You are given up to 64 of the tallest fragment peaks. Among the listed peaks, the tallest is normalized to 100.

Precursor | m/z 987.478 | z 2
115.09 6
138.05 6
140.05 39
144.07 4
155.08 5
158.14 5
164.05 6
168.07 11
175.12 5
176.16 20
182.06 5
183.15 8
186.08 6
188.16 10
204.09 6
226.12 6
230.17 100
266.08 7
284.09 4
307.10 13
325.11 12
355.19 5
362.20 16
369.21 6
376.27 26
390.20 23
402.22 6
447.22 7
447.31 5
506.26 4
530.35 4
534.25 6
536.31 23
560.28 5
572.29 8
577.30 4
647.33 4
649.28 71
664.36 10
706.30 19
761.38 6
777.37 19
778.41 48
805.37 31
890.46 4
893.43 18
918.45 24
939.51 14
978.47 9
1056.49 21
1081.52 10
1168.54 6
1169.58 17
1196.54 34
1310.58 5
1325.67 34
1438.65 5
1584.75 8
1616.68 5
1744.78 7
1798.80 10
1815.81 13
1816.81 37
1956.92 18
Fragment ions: y1 +K[TMT6plex] = 376.27 | y2 +C[Carbamidomethyl] = 536.31 | y3 +Q = 664.36 | y4 +N = 778.41 | y5 +D = 893.43 | y6 +Y = 1056.49 | y7 +L = 1169.58 | y9 +GV = 1325.67 | y12 +GSD = 1584.75 | b1 +[TMT6plex]-C[Carbamidomethyl] = 390.20 | b2 +G = 447.22 | b3 +S = 534.25 | b4 +D = 649.28 | b5 +G = 706.30 | b6 +V = 805.37 | b7 +L = 918.45 | b8 +Y = 1081.52 | b9 +D = 1196.54 | b10 +N = 1310.58 | b11 +Q = 1438.65 | y3-NH3 = 647.33 | y4-NH3 = 761.38 | a1 = 362.20 | a3 = 506.26 | a6 = 777.37 | a7 = 890.46 | prec-H2O^2 = 978.47 | tag ion = 230.17
Matches:
1. [TMT6plex]-C[Carbamidomethyl]GSDGVLYDNQC[Carbamidomethyl]K[TMT6plex], probability 0.99
PTMs: a TMT 6/10/11-plex tag on the N-terminus, carbamidomethylation on C1, carbamidomethylation on C12 and a TMT 6/10/11-plex tag on K13
Formula: C76[13C]8H134N20[15N]2O28S2
Source protein: Kazal-like domain-containing protein (NEMVEDRAFT_v1g128631, A7SRA3)
Organism: Nematostella vectensis
Measured neutral mass: 1972.941 Da
Order not shown by the fragments: none

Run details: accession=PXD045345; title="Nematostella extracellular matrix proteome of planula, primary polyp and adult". Taxonomy: Nematostella vectensis. Sample details: material: decellularized mesoglea (extracellular matrix). Digestion: trypsin. Instrument of acquisition: Q Exactive.